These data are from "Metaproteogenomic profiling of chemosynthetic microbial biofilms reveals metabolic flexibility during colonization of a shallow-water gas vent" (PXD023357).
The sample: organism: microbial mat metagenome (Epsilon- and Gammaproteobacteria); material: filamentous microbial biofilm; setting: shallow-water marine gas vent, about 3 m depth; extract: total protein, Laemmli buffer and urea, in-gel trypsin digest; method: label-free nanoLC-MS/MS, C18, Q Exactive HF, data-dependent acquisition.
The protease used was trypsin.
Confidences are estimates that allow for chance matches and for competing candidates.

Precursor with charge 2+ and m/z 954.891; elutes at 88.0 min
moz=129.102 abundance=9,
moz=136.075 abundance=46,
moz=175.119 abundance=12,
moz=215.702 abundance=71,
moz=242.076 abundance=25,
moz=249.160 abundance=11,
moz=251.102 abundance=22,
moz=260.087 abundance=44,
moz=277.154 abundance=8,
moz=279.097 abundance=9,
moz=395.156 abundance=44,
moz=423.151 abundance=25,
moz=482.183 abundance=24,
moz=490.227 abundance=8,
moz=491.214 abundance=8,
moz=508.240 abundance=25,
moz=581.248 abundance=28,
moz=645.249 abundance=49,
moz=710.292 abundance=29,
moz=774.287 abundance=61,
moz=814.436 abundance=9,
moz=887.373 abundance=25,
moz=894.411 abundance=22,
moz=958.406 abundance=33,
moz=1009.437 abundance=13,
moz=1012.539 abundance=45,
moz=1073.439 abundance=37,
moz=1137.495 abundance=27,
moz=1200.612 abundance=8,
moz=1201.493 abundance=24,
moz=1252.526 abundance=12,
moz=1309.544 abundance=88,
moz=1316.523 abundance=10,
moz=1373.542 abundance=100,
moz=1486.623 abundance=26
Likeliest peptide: GSDYLGDQDAIEFM[Dioxidation]C[Carbamidomethyl]R (0.85); else other (0.15)
Modified residues: dioxidation on M14 and carbamidomethylation on C15; Elemental formula: C78H117N21O31S2; Monoisotopic mass: 1907.7666 Da; Share of listed intensity explained: 59%; Bonds covered: 11 of 15; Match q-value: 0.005; Precursor neutral mass: 1907.767 Da; Residues the ladder does not order: G1-D3, F13-C15
Ions assigned:
1373.542  y11+
774.287  y5+
645.249  y4+
136.075  immonium Y
395.156  a4+
260.087  b3+
1073.439  y8+
958.406  y7+
1486.623  y12+
887.373  y6+
242.076  b3-H2O+
423.151  b4+
1201.493  y9+
251.102  int DY-CO
175.119  y1+
249.160  int YL-CO
1316.523  y10+
279.097  int DY
277.154  int YL